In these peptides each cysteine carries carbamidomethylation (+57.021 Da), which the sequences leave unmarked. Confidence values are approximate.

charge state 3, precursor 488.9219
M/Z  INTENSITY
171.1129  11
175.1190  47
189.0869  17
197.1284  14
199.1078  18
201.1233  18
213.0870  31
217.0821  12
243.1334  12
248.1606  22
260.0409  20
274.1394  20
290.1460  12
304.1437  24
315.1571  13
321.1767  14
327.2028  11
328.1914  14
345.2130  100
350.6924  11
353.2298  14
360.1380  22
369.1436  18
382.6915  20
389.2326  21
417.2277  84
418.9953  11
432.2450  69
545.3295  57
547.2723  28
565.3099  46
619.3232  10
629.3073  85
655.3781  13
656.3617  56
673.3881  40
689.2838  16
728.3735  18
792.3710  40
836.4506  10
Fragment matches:
ion	m/z
y3	345.2130
b5	629.3073
b3	417.2277
y4	432.2450
y5	545.3295
y6-NH3	656.3617
b5-CH4SO	565.3099
y6	673.3881
b6	792.3710
int(PN[+0.9840])	213.0870
b2	304.1437
y2	248.1606
a3	389.2326
int(PT)	199.1078
int(LS)	201.1233
b6-CH4SO	728.3735
b3-CH4SO	353.2298
y6-H2O	655.3781
b5++	315.1571
y3-H2O	327.2028
int(PT-CO)	171.1129
y7	836.4506
Matches:
#1 M[+15.9949]RIPN[+0.9840]YQLSPTK, probability 95%
Mods: oxidation on M1 and deamidation on N5
Elemental formula: C64H105N17O20S
Monoisotopic mass: 1463.7443 Da
Error: -0.3 ppm
Intensity explained: 72%
Backbone bonds with an ion: 8 of 11
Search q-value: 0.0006
Protein: Nibrin (NBN, O60934)
Location: 424-435
Taxon: Homo sapiens
Neutral mass: 1463.744 Da

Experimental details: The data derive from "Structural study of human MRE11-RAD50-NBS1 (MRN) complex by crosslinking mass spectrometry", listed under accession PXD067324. organism=Homo sapiens. Crosslinking mass spectrometry of purified recombinant human MRE11-RAD50-NBS1 (MRN) complex bound to DNA in the presence of ATM, to support cryo-EM structural models of DNA end sensing. One crosslinked gel sample was injected twice with two stepped collision energy settings. Sample conditions: material: purified recombinant MRN complex with ATM and DNA; strain: Expi293F (expression host); treatment: BS3 crosslinking with 80 bp dsDNA, ATP and ATM; extract: in-gel trypsin digest. Proteins were subjected to digestion with trypsin. Acquired on Orbitrap Exploris 480. Fragment peaks have been charge-reduced to 1+ wherever their charge could be determined.